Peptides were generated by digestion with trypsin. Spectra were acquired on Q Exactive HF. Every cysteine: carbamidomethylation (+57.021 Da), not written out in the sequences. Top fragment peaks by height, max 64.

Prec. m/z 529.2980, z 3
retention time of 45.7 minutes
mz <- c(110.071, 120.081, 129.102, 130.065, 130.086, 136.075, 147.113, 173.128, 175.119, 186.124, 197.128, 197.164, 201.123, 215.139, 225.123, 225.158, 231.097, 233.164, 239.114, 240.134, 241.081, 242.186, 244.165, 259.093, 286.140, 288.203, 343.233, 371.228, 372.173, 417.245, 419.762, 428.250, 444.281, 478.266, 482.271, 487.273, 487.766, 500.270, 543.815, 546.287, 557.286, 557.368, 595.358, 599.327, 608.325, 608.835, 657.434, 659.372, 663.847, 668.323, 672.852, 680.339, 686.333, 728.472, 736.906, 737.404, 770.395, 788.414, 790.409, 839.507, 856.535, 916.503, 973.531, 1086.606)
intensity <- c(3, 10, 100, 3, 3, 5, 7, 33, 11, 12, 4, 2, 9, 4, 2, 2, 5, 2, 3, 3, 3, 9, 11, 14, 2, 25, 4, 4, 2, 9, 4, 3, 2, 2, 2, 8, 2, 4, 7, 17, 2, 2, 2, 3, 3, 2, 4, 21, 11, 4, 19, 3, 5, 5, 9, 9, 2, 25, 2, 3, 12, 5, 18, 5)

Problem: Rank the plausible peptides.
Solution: LKEEIGKELEELR, probability 99%

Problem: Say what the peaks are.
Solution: 175.12 is y1 | 288.20 is y2 | 417.25 is y3 | 546.29 is y4 | 659.37 is y5 | 788.41 is y6 | 916.50 is y7 | 973.53 is y8 | 487.27 is y8²⁺ | 1086.61 is y9 | 543.82 is y9²⁺ | 608.33 is y10²⁺ | 672.85 is y11²⁺ | 736.91 is y12²⁺ | 242.19 is b2 | 371.23 is b3 | 500.27 is b4 | 770.40 is y6-H2O | 478.27 is y8-H2O²⁺ | 599.33 is y10-H2O²⁺ | 663.85 is y11-H2O²⁺ | 225.16 is b2-NH3 | 343.23 is a3 | 186.12 is internal GK | 231.10 is internal EE-CO | 241.08 is internal EE-H2O | 259.09 is internal EE | 428.25 is internal EIGK | 737.40 is y12²⁺ isotope

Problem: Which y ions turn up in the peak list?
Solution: y1, y2, y3, y4, y5, y6, y7, y8, y9, y10, y11 and y12.